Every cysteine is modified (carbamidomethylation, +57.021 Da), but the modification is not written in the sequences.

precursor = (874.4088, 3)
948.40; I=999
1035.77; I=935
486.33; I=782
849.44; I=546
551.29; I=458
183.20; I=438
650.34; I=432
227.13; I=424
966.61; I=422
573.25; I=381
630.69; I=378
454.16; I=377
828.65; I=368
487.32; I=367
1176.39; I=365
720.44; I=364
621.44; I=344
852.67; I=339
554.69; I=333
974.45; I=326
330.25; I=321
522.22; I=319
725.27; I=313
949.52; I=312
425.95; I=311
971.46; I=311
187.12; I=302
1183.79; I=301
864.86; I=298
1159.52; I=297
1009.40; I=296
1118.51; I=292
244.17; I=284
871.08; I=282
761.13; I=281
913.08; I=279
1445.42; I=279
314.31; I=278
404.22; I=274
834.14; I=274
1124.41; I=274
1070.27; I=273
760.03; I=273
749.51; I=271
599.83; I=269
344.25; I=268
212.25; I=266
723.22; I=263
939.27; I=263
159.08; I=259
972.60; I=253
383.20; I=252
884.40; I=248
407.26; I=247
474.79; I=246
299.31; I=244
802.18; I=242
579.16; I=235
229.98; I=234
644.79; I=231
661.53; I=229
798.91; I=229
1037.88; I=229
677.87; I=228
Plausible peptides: {"WGPPLVDGGSPISCYSVEM[Oxidation]SPIEK": 0.99}
Mods: oxidation on M19
Chemical formula: C116H177N27O38S2
Calculated monoisotopic mass: 2620.2189 Da
Intensity explained: 37%
Bonds covered: 12 of 23
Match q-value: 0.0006
Protein match: Fibronectin type-III domain-containing protein 3A (FNDC3A, Q9Y2H6)
Location: 683-706
Organism: Homo sapiens
Peak labels: 159.08 imm. W, 244.17 b2, 383.20 b7^2+, 474.79 y8^2+, 486.33 y4, 551.29 b5, 573.25 y5, 599.83 y10^2+, 650.34 b6, 720.44 y6, 723.22 y12^2+, 828.65 y14^2+, 849.44 y7, 948.40 y8, 949.52 y8 iso1, 966.61 b10, 1035.77 y19^2+ or y9, 1445.42 y12

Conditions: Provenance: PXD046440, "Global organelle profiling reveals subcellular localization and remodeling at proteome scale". Organisms in this study: Homo sapiens and Human coronavirus OC43. Protein digestion was performed with trypsin. Data were collected with HCD fragmentation on Orbitrap Fusion Lumos. Fragment m/z values are accurate only to about 0.5.